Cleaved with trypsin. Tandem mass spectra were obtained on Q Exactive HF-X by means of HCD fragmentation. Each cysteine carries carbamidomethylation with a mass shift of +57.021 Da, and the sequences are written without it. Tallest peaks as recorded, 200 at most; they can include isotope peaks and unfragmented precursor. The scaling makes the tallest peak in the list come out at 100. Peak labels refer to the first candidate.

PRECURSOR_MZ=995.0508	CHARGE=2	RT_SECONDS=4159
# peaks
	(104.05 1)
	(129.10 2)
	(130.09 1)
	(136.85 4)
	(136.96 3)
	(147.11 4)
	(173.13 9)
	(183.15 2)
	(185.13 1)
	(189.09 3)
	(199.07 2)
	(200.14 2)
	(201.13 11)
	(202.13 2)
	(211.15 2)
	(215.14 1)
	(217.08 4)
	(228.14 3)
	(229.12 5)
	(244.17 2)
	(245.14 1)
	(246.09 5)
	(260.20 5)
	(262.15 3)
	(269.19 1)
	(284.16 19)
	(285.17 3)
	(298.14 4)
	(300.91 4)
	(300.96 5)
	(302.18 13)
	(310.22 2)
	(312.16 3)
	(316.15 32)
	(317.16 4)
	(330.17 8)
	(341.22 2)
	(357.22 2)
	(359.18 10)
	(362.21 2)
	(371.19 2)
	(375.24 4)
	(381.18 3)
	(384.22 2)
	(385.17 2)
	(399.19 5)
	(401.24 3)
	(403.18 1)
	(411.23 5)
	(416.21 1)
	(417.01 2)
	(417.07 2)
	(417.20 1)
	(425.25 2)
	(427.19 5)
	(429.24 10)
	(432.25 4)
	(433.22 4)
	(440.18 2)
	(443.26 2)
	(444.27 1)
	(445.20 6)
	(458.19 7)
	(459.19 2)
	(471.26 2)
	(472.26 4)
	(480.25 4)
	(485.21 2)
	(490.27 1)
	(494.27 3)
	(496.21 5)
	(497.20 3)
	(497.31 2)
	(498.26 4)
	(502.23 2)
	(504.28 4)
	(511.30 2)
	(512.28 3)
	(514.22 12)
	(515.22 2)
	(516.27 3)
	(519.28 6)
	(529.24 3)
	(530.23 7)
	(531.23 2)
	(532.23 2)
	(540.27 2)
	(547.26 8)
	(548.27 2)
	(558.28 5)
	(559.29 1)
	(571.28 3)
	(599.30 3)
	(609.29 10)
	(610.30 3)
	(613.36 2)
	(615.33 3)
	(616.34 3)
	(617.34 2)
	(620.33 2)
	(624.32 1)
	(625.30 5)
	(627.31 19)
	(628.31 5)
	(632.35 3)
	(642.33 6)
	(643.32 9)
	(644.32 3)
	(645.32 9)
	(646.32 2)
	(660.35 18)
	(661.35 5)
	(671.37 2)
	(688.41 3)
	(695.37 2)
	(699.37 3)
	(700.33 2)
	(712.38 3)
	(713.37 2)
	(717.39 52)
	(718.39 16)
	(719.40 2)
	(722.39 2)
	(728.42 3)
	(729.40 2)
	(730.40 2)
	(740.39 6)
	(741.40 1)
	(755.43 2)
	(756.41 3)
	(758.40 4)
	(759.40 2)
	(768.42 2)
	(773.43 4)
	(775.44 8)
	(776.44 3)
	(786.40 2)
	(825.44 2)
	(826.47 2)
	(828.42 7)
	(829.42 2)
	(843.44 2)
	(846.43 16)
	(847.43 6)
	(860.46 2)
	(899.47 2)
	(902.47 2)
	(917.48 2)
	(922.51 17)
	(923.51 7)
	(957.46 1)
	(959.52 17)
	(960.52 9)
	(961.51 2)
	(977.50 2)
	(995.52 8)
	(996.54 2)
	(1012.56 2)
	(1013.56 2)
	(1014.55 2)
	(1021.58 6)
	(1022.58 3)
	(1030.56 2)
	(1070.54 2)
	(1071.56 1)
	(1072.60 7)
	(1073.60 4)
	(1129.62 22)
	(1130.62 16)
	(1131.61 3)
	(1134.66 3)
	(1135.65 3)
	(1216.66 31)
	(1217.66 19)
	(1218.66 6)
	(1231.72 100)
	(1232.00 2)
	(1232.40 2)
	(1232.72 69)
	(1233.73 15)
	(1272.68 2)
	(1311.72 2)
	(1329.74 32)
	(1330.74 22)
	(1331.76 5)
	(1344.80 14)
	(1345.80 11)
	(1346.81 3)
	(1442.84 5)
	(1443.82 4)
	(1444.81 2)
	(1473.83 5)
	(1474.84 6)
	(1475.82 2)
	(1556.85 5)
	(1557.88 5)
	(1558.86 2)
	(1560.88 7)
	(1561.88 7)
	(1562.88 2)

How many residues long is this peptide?
19 amino acid residues.

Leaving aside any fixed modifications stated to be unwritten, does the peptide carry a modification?
None.

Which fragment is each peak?
147.11: y(1); 260.20: y(2); 432.25: y(4); 519.28: y(5); 620.33: y(6); 717.39: y(7); 846.43: y(8); 959.52: y(9); 1072.60: y(10); 1129.62: y(11); 1216.66: y(12); 1329.74: y(13); 1442.84: y(14); 189.09: b(2); 302.18: b(3); 433.22: b(4); 547.26: b(5); 660.35: b(6); 773.43: b(7); 860.46: b(8); 917.48: b(9); 1030.56: b(10); 129.10: y(1)-H2O; 130.09: y(1)-NH3; 357.22: y(3)-H2O; 699.37: y(7)-H2O; 828.42: y(8)-H2O; 471.26: y(9)-H2O^2; 1311.72: y(13)-H2O; 284.16: b(3)-H2O; 530.23: b(5)-NH3; 642.33: b(6)-H2O; 643.32: b(6)-NH3; 755.43: b(7)-H2O; 756.41: b(7)-NH3; 843.44: b(8)-NH3; 899.47: b(9)-H2O; 1012.56: b(10)-H2O; 632.35: a(6); 341.22: internal NIL; 359.18: internal LMN; 458.19: internal PTSGD; 472.26: internal LMNI; 571.28: internal PTSGDI; 104.05: imm. M; 285.17: b(3)-H2O isotope; 459.19: internal PTSGD isotope; 531.23: b(5)-NH3 isotope; 548.27: b(5) isotope; 644.32: b(6)-NH3 isotope; 661.35: b(6) isotope; 718.39: y(7) isotope; 847.43: y(8) isotope; 960.52: y(9) isotope; 1013.56: b(10)-H2O isotope; 1073.60: y(10) isotope; 1130.62: y(11) isotope; 1217.66: y(12) isotope; 1218.66: y(12) 2nd isotope; 1330.74: y(13) isotope; 1331.76: y(13) 2nd isotope

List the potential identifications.
STLMNILSGLLEPTSGDIK
ID confidence: 99%

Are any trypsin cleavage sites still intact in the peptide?
Zero.

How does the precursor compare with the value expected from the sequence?
The calculated value is m/z 995.0323, and the resulting error is +18.6 ppm.

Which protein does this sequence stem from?
ABC transporter ATP-binding protein (RAK27_06520, A0AAW9K4L2, Carnobacterium maltaromaticum), residues 38 to 56.